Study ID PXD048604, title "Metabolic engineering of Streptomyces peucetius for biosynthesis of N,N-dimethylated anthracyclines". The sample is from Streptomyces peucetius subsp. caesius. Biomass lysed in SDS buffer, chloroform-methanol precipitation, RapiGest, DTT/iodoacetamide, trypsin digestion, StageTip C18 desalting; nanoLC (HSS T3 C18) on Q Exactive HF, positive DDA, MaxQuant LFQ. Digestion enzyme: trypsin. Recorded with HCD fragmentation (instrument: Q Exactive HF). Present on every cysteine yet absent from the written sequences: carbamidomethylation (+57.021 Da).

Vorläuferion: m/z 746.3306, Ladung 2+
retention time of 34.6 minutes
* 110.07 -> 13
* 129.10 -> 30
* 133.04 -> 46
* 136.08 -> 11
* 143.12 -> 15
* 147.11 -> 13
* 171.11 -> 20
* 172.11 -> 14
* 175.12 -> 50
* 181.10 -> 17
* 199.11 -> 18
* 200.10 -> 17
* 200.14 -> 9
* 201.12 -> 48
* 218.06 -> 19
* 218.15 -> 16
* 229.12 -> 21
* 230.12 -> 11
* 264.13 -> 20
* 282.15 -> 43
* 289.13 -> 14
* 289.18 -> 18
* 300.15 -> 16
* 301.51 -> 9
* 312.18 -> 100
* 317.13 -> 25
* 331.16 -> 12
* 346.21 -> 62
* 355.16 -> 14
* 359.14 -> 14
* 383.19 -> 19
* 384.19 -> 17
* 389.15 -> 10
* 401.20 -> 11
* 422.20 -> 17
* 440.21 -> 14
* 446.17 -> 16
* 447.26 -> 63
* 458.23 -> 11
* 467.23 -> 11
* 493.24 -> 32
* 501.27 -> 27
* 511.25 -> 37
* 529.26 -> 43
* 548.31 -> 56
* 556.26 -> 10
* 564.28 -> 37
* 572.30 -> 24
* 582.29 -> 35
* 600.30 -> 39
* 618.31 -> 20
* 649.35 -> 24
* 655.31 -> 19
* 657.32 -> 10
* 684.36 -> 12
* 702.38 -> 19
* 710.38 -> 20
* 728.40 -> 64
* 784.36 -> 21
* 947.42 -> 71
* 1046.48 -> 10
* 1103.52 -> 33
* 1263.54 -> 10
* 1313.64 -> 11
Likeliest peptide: DLCGVYEVEDHR
Confidence in the match: almost certain, 99%
Modified residues: only the fixed ones | Elemental formula: C62H94N18O23S | Precursor mass error: +0.4 ppm | Cleavages seen: 8 of 11 | Protein's organism: Streptomyces peucetius
Assigned peaks:
- 312.18: y2
- 947.42: y7
- 175.12: y1
- 201.12: a2
- 133.04: C(cam) immonium
- 1103.52: y9
- 317.13: int CGV
- 784.36: y6
- 229.12: b2
- 655.31: y5
- 446.17: b4
- 110.07: H immonium
- 136.08: Y immonium
- 1263.54: y10
- 389.15: b3
- 1046.48: y8